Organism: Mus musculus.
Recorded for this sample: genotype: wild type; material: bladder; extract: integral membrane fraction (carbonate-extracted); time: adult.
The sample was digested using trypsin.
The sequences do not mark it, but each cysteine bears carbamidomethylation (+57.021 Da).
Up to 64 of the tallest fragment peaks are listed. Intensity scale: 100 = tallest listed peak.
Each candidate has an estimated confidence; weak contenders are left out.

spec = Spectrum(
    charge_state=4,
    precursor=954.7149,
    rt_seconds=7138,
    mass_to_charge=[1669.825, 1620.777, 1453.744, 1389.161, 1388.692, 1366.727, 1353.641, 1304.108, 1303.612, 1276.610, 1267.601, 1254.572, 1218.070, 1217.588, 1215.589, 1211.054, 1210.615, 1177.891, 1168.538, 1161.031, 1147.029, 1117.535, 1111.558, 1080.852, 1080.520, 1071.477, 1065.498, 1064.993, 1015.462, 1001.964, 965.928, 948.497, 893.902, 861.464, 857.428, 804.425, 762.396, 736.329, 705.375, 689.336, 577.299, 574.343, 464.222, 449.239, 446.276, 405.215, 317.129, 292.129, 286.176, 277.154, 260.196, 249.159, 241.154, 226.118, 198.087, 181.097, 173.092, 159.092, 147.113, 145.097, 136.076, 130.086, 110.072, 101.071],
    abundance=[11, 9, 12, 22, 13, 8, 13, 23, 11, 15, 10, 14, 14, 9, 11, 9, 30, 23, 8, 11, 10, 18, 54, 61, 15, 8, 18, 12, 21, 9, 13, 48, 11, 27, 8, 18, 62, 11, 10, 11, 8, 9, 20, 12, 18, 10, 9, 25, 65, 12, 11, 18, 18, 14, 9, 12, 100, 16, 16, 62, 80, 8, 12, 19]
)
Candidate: TAIYQPQTHPQPAPYGHCVTDSGVVYSVGMQWLK (almost certain)
Modified residues: only the fixed ones | Molecular formula: C172H255N45O50S2 | Intensity explained: 68% | Backbone bonds with an ion: 17 of 33 | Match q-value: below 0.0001 | From protein: Fibronectin (Fn1, P11276) | Residues: 291-324 | Organism: Mus musculus | Observed mass: 3814.830 Da | Order not shown by the fragments: T1-A2, P6-G16, H17-V19, T20-D21, G23-V24, M30-Q31
Fragment assignments: Imm-Q 101.071; Imm-H 110.072; y1-NH3 130.086; Imm-Y 136.076; a2 145.097; y1 147.113; Imm-W 159.092; b2 173.092; internal-QP 226.118; internal-IY-CO 249.159; y2 260.196; internal-IY 277.154; b3 286.176; internal-YQ 292.129; internal-GMQ 317.129; internal-IYQ 405.215; y3 446.276; b4 449.239; internal-PQTH 464.222; b5 577.299; y18³⁺ 689.336; y5 705.375; y6 762.396; y7 861.464; y8 948.497; b18-H2O²⁺ 1015.462; b19-H2O²⁺ 1064.993; b19-NH3²⁺ 1065.498; y29³⁺ 1080.520; y9 1111.558; y23-NH3²⁺ 1267.601; b24²⁺ 1303.612; b24²⁺ M+1 1304.108; y12 1366.727; y13 1453.744; y15 1669.825